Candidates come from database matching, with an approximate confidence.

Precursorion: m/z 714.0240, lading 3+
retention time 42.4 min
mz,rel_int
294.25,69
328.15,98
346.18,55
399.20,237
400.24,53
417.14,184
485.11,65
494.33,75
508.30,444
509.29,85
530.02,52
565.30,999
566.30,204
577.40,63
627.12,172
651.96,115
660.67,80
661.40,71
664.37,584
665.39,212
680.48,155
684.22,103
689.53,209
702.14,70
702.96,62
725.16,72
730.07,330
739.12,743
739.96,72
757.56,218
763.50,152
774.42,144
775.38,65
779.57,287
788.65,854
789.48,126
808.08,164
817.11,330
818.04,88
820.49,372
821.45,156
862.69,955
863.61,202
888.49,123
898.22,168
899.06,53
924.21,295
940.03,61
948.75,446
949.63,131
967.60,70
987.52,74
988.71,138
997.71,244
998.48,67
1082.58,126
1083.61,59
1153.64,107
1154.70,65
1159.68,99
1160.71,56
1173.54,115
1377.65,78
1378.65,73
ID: DETAPIFNVADFGVVGDVFK [99%]
Molecular formula: C99H146N22O31 | Calculated monoisotopic mass: 2139.0524 Da | Bond coverage: 16 of 19 | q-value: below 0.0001 | Species: Eubacterium limosum | Observed mass: 2139.050 Da
Peak labels: {"y2": 294.25, "y4": 508.30, "y5": 565.30, "y6": 664.37, "y7": 763.50, "y8": 820.49, "y9": 967.60, "y10": 1082.58, "y11": 1153.64, "y11^2": 577.40, "y12^2": 627.12, "y13^2": 684.22, "y14^2": 757.56, "y16^2": 862.69, "y17^2": 898.22, "y18^2": 948.75, "b3": 346.18, "b4": 417.14, "b7": 774.42, "b8": 888.49, "b9": 987.52, "b9^2": 494.33, "b10^2": 530.02, "b11": 1173.54, "b12^2": 660.67, "b13": 1377.65, "b13^2": 689.53, "b14^2": 739.12, "b15^2": 788.65, "b16^2": 817.11, "b18^2": 924.21, "b19^2": 997.71, "b3-H2O": 328.15, "b4-H2O": 399.20, "b12-H2O^2": 651.96, "b13-H2O^2": 680.48, "b14-H2O^2": 730.07, "b15-H2O^2": 779.57, "b16-H2O^2": 808.08, "b19-H2O^2": 988.71, "b4-H2O M+1": 400.24, "y4 M+1": 509.29, "y5 M+1": 566.30, "y6 M+1": 665.39, "b7 M+1": 775.38, "y8 M+1": 821.45, "y10 M+1": 1083.61, "y11 M+1": 1154.70, "b13 M+1": 1378.65}

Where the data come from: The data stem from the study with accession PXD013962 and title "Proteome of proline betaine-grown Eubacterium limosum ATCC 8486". This sample is of Eubacterium limosum origin. Conditions of this sample: strain: ATCC 8486; material: cells; medium: defined medium with 50 mM proline betaine; treatment: growth substrate proline betaine. The peptides come from proteins digested with trypsin. Source instrument: Orbitrap Fusion. Fragment masses are of low resolution, good to about 0.5 m/z.